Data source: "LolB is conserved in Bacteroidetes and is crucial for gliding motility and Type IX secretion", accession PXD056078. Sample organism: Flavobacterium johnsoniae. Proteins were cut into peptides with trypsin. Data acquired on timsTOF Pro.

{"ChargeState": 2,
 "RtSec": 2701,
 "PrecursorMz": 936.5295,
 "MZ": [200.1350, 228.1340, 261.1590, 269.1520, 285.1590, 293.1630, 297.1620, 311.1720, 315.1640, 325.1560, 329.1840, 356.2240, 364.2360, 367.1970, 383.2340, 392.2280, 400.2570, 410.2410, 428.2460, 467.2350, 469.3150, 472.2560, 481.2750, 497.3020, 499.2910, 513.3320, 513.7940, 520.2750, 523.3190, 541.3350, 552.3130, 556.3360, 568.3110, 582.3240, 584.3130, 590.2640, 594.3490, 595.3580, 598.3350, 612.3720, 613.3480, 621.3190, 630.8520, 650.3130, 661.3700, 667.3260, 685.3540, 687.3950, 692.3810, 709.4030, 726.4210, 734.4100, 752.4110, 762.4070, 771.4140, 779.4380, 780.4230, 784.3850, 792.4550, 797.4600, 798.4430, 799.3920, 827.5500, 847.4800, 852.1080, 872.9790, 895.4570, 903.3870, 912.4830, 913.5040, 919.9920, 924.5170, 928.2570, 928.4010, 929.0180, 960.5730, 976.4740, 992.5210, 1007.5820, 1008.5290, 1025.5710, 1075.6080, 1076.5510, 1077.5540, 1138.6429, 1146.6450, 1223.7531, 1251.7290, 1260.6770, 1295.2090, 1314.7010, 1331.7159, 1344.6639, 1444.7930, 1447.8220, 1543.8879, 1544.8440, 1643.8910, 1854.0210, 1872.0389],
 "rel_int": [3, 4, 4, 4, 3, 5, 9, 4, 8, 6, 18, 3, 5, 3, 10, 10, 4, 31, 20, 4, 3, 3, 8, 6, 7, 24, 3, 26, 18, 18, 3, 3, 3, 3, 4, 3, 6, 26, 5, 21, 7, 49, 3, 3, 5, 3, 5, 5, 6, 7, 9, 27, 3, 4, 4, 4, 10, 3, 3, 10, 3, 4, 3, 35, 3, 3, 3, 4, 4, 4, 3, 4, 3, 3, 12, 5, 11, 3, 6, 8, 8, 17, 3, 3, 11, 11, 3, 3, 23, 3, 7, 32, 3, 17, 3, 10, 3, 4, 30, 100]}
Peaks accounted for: 228.1340 [b2] | 261.1590 [y2] | 311.1720 [b3-H2O] | 329.1840 [b3] | 400.2570 [a4] | 410.2410 [b4-H2O] | 428.2460 [b4] | 520.2750 [y5] | 523.3190 [b5-H2O] | 541.3350 [b5] | 612.3720 [b6] | 621.3190 [y6] | 630.8520 [y12^2] | 726.4210 [b7] | 734.4100 [y7] | 779.4380 [b8-H2O] | 780.4230 [b8-NH3] | 797.4600 [b8] | 847.4800 [y8] | 895.4570 [b9-NH3] | 912.4830 [b9] | 960.5730 [y9] | 1008.5290 [b10-NH3] | 1025.5710 [b10] | 1075.6080 [y10] | 1138.6429 [b11] | 1146.6450 [y11] | 1251.7290 [b12] | 1260.6770 [y12] | 1314.7010 [y13-NH3] | 1331.7159 [y13] | 1444.7930 [y14] | 1543.8879 [y15] | 1872.0389 [precursor]
Proposed sequence: LNTVIANADIIITTTGNK [confident, 99%]
Modified residues: none; Calculated mass: 1871.0364 Da; Precursor error: +4.3 ppm; Explained intensity: 62%; Cleavages seen: 13 of 17; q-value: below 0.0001; Organism: Flavobacterium johnsoniae; Residues whose order the peaks leave open: L1-N2, T14-G16, N17-K18